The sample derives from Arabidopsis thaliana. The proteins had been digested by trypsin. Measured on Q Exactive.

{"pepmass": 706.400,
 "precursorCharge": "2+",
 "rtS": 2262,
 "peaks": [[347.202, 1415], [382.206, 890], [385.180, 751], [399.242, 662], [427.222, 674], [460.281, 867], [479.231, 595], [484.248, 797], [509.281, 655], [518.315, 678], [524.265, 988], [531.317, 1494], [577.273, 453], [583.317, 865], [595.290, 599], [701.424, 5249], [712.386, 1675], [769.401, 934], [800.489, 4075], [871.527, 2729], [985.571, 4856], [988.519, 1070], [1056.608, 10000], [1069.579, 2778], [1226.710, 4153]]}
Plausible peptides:
  GQGIANAVGLALAEK (very high, 99%)
Formula: C61H106N18O20
Explained peaks: 427.222 b5; 460.281 y4; 531.317 y5; 595.290 b7-NH3; 701.424 y7; 800.489 y8; 871.527 y9; 985.571 y10; 1056.608 y11; 1226.710 y13